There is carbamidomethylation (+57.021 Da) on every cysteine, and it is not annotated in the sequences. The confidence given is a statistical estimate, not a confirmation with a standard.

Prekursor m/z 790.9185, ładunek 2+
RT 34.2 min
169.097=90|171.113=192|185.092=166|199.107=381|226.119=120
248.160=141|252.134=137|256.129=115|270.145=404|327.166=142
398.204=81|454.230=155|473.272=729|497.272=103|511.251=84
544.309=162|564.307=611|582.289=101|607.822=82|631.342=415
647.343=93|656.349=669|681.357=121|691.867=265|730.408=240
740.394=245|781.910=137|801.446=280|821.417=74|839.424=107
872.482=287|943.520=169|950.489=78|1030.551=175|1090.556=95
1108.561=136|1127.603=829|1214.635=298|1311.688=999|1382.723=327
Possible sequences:
  TPAPSPSAAAVSAPQTK (99%)
Chemical formula: C68H113N19O24
Precursor error: +1.2 ppm
Matched intensity: 96%
Precursor neutral mass: 1579.822 Da
Residues whose order the peaks leave open: P14-Q15, T16-K17
Ions assigned: 1311.69 [y14], 1127.60 [y12], 473.27 [y4], 656.35 [y14^2], 564.31 [y12^2], 631.34 [y6], 270.15 [b3], 199.11 [b2], 1382.72 [y15], 1214.64 [y13], 872.48 [y9], 801.45 [y8], 691.87 [y15^2], 740.39 [y16^2], 730.41 [y7], 171.11 [a2], 1030.55 [y11], 943.52 [y10], 185.09 [int(PS)], 544.31 [y5], 454.23 [b5], 327.17 [int(PQT)], 248.16 [y2], 781.91 [precursor-H2O^2], 252.13 [b3-H2O], 1108.56 [b13], 226.12 [int(PQ)], 256.13 [int(APS)], 497.27 [int(PSAAAV)], 1090.56 [b13-H2O], 647.34 [y14-H2O^2], 169.10 [int(PA)], 511.25 [int(PSPSAA)], 607.82 [y13^2], 398.20 [int(APQT)], 950.49 [b11]

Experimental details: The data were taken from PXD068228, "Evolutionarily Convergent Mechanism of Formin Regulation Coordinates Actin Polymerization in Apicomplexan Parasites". Species sampled: Toxoplasma gondii ME49. The sample was digested using trypsin. The mass spectrometer used for acquisition was Orbitrap Eclipse.